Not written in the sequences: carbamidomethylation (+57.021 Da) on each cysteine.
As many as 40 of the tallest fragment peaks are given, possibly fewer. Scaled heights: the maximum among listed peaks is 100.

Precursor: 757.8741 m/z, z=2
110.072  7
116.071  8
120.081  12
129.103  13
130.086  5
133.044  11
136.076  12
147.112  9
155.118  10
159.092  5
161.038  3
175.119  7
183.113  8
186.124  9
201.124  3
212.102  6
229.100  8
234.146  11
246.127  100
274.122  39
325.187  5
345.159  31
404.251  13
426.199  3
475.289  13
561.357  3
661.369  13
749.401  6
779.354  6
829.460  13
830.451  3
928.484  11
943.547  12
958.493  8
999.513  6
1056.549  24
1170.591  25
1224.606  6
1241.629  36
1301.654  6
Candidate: CLANGAN[Ammonia-loss]GIWAGLSK (confidence 70%)
Precursor neutral mass: 1513.734 Da
Fragment matches:
| m/z | ion |
|---|---|
| 129.103 | y1-H2O |
| 130.086 | y1-NH3 |
| 133.044 | a1 |
| 147.112 | y1 |
| 159.092 | W immonium |
| 183.113 | internal LS-H2O |
| 201.124 | internal LS |
| 234.146 | y2 |
| 246.127 | a2 |
| 274.122 | b2 |
| 345.159 | b3 |
| 404.251 | y4 |
| 475.289 | y5 |
| 661.369 | y6 |
| 928.484 | y9 |
| 1056.549 | y11 |
| 1170.591 | y12 |
| 1224.606 | y13-NH3 |
| 1241.629 | y13 |

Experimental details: The sample originates from Nematostella vectensis. Digested with trypsin. MS instrument: Q Exactive. These are deconvoluted peaks, so an ion of higher charge, the precursor included, can appear at its 1+ m/z.